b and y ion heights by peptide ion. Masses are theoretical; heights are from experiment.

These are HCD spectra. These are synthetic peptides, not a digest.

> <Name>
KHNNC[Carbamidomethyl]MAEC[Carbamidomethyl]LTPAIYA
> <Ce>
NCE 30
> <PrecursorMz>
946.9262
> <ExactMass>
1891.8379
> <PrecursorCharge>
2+
1359.56 , 48 "b11"
1258.51 , 26 "b10"
1145.43 , 11 "b9"
985.40 , 20 "b8"
856.36 , 18 "b7"
820.87 , 26 "b14^2"
785.32 , 10 "b6"
764.33 , 68 "b13^2"
728.81 , 34 "b12^2"
680.28 , 100 "b11^2"
654.28 , 6 "b5"
635.34 , 9 "y6"
629.76 , 36 "b10^2"
573.22 , 37 "b9^2"
534.29 , 72 "y5"
493.20 , 5 "b8^2"
380.20 , 4 "b3"
366.20 , 13 "y3"
266.16 , 8 "b2"
253.12 , 35 "y2"
END

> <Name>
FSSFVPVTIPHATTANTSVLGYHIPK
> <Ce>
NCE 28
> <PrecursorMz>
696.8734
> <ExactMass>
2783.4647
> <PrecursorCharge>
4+
1501.80 , 1 "y14"
1299.71 , 1 "y12"
1228.67 , 1 "y11"
1158.64 , 1 "y22^2"
1114.63 , 1 "y10"
1109.10 , 26 "y21^2"
1060.58 , 3 "y20^2"
1013.58 , 5 "y9"
1011.04 , 8 "y19^2"
978.53 , 1 "b9"
960.52 , 3 "y18^2"
926.55 , 5 "y8"
903.98 , 31 "y17^2"
855.45 , 2 "y16^2"
827.48 , 14 "y7"
786.92 , 2 "y15^2"
772.76 , 13 "y22^3"
751.40 , 1 "y14^2"
743.39 , 1 "b14^2"
739.74 , 100 "y21^3"
714.39 , 20 "y6"
707.39 , 2 "y20^3"
700.88 , 1 "y13^2"
692.87 , 3 "b13^2"
674.37 , 3 "y19^3"
665.33 , 1 "b6"
657.37 , 4 "y5"
614.84 , 2 "y11^2"
602.99 , 7 "y17^3"
568.28 , 12 "b5"
557.82 , 2 "y10^2"
507.29 , 2 "y9^2"
494.31 , 2 "y4"
469.21 , 7 "b4"
463.78 , 2 "y8^2"
414.24 , 6 "y7^2"
357.70 , 1 "y6^2"
357.25 , 4 "y3"
322.14 , 13 "b3"
244.17 , 21 "y2"
235.11 , 48 "b2"
147.11 , 2 "y1"
END

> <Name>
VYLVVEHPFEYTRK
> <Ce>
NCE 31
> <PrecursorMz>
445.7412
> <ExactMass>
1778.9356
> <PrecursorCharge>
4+
1077.55 , 6 "y8"
940.49 , 100 "y7"
843.44 , 8 "y6"
759.41 , 24 "y12^2"
702.87 , 97 "y11^2"
696.37 , 15 "y5"
653.33 , 98 "y10^2"
603.80 , 24 "y9^2"
567.32 , 14 "y4"
539.28 , 48 "y8^2"
470.75 , 27 "y7^2"
376.22 , 7 "b3"
263.14 , 26 "b2"
147.11 , 29 "y1"
END

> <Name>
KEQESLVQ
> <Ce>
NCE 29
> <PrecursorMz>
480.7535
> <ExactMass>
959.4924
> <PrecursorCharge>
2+
814.43 , 37 "b7"
715.36 , 33 "b6"
602.28 , 6 "b5"
515.25 , 3 "b4"
386.20 , 2 "b3"
301.64 , 1 "b5^2"
258.14 , 2 "b2"
246.14 , 17 "y2"
147.08 , 100 "y1"
END

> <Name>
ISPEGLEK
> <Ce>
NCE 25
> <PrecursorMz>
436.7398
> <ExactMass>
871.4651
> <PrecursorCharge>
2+
759.39 , 27 "y7"
726.37 , 1 "b7"
672.36 , 96 "y6"
575.30 , 4 "y5"
484.24 , 1 "b5"
446.26 , 6 "y4"
389.24 , 1 "y3"
380.20 , 9 "y7^2"
336.68 , 100 "y6^2"
276.16 , 1 "y2"
201.12 , 32 "b2"
147.11 , 2 "y1"
END

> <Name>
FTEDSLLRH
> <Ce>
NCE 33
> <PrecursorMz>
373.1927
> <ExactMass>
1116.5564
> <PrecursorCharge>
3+
869.45 , 17 "y7"
740.40 , 91 "y6"
625.38 , 69 "y5"
538.35 , 35 "y4"
485.75 , 4 "y8^2"
435.23 , 3 "y7^2"
425.26 , 74 "y3"
370.71 , 8 "y6^2"
313.19 , 13 "y5^2"
312.18 , 31 "y2"
269.68 , 9 "y4^2"
249.12 , 7 "b2"
156.08 , 100 "y1"
END

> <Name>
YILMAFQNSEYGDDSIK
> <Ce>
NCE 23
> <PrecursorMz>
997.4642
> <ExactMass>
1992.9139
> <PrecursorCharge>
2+
1847.82 , 1 "b16"
1717.77 , 7 "y15"
1604.69 , 23 "y14"
1473.65 , 57 "y13"
1402.61 , 81 "y12"
1360.62 , 9 "b11"
1255.54 , 59 "y11"
1197.56 , 11 "b10"
1127.49 , 78 "y10"
1068.52 , 9 "b9"
1013.44 , 43 "y9"
981.49 , 18 "b8"
926.41 , 23 "y8"
915.93 , 7 "y16^2"
867.44 , 32 "b7"
859.39 , 100 "y15^2"
802.85 , 30 "y14^2"
797.37 , 53 "y7"
739.38 , 38 "b6"
737.33 , 4 "y13^2"
701.81 , 7 "y12^2"
634.30 , 54 "y6"
628.28 , 1 "y11^2"
592.32 , 63 "b5"
577.28 , 10 "y5"
521.28 , 35 "b4"
462.26 , 15 "y4"
390.24 , 94 "b3"
347.23 , 14 "y3"
277.15 , 76 "b2"
260.20 , 9 "y2"
147.11 , 20 "y1"
END

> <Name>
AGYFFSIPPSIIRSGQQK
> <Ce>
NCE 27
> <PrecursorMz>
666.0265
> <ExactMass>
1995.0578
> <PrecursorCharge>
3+
1210.69 , 5 "y11"
1113.64 , 3 "y10"
1016.58 , 1 "y9"
852.98 , 11 "y15^2"
816.47 , 1 "y7"
786.38 , 1 "b7"
779.44 , 33 "y14^2"
705.91 , 24 "y13^2"
703.38 , 1 "y6"
673.30 , 1 "b6"
662.39 , 11 "y12^2"
605.85 , 100 "y11^2"
586.27 , 3 "b5"
557.32 , 4 "y10^2"
508.80 , 1 "y9^2"
460.25 , 1 "y4"
439.20 , 5 "b4"
292.13 , 13 "b3"
147.11 , 1 "y1"
129.07 , 1 "b2"
END

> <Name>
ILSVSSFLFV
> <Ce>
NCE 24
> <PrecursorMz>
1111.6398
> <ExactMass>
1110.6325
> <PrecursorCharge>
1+
994.56 , 100 "b9"
847.49 , 30 "b8"
734.41 , 21 "b7"
699.37 , 15 "y6"
END

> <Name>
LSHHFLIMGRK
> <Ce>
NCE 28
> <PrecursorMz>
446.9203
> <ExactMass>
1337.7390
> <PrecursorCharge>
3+
1001.57 , 10 "y8"
864.51 , 17 "y7"
735.39 , 29 "b6"
717.44 , 12 "y6"
622.31 , 26 "b5"
613.33 , 26 "y10^2"
604.36 , 47 "y5"
569.82 , 20 "y9^2"
501.29 , 22 "y8^2"
491.28 , 62 "y4"
475.24 , 15 "b4"
368.20 , 19 "b6^2"
360.24 , 22 "y3"
311.66 , 12 "b5^2"
246.14 , 7 "y4^2"
201.12 , 32 "b2"
147.11 , 100 "y1"
END

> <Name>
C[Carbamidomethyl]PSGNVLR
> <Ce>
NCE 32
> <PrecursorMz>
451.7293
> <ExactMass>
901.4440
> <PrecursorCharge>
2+
742.42 , 39 "y7"
645.37 , 100 "y6"
615.26 , 1 "b6"
558.34 , 40 "y5"
516.19 , 1 "b5"
501.31 , 10 "y4"
402.14 , 1 "b4"
387.27 , 10 "y3"
371.71 , 43 "y7^2"
345.12 , 7 "b3"
323.19 , 1 "y6^2"
288.20 , 12 "y2"
258.09 , 7 "b2"
175.12 , 22 "y1"
END

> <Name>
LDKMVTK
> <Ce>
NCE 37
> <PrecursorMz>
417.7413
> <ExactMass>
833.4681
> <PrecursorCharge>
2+
721.39 , 37 "y6"
488.25 , 33 "b4"
478.27 , 31 "y4"
347.23 , 53 "y3"
248.16 , 76 "y2"
147.11 , 100 "y1"
END

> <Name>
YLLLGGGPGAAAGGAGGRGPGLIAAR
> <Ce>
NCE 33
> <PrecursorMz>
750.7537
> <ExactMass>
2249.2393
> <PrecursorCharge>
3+
1044.10 , 1 "y25^2"
987.55 , 10 "y24^2"
970.54 , 1 "b11"
931.01 , 24 "y23^2"
874.47 , 60 "y22^2"
854.45 , 1 "b21^2"
845.96 , 16 "y21^2"
817.45 , 9 "y20^2"
788.94 , 16 "y19^2"
754.46 , 2 "y8"
740.41 , 3 "y18^2"
711.90 , 3 "y17^2"
697.44 , 1 "y7"
676.38 , 7 "y16^2"
674.39 , 1 "b7"
640.86 , 5 "y15^2"
617.37 , 1 "b6"
605.34 , 4 "y14^2"
600.38 , 1 "y6"
576.83 , 1 "y13^2"
560.34 , 1 "b5"
548.32 , 1 "y12^2"
543.36 , 1 "y5"
512.80 , 1 "y11^2"
503.32 , 1 "b4"
484.29 , 1 "y10^2"
455.78 , 1 "y9^2"
430.28 , 1 "y4"
390.24 , 30 "b3"
317.19 , 1 "y3"
277.15 , 100 "b2"
246.16 , 1 "y2"
175.12 , 8 "y1"
END